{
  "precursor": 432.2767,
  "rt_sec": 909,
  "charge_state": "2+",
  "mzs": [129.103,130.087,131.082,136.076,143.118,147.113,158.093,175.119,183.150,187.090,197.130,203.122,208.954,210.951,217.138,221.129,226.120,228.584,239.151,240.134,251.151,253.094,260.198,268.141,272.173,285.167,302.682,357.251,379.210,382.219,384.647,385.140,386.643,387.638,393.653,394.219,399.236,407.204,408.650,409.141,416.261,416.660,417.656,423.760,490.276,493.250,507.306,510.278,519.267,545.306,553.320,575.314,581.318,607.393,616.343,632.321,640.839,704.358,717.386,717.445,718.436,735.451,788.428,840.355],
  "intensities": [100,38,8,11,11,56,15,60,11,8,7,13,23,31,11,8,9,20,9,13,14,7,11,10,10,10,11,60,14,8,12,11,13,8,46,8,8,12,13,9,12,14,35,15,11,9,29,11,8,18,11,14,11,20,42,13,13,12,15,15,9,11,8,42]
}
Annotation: 147.11 y1 +K, 260.20 y2 +L, 357.25 y3 +P, 607.39 y5 +HL, 735.45 y6 +Q, 394.22 b3 +KQH, 507.31 b4 +L, 302.68 b5²⁺ +P, 717.45 b6 +L, 129.10 y1-H2O, 130.09 y1-NH3, 239.15 b2-H2O, 240.13 b2-NH3, 490.28 b4-NH3, 423.76 precursor-NH3²⁺, 379.21 int QHL
Best match: KQHLPLK [very high, 99%]
Modifications: none
Theoretical neutral mass: 862.5389 Da
Backbone bonds with an ion: 6 of 6
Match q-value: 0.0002
Protein's organism: Homo sapiens
Precursor neutral mass: 862.539 Da
Order not fixed by the main ion series: none

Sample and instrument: Sample species: Homo sapiens. Recorded for this sample: material: stress granule immunoprecipitate; genotype: FUS P525L; treatment: anti-GFP pull-down (GFP-G3BP1); stress: sodium arsenite 0.5 mM. The enzyme used for digestion was trypsin. The spectra come from Orbitrap Exploris 480, and fragmentation was by HCD.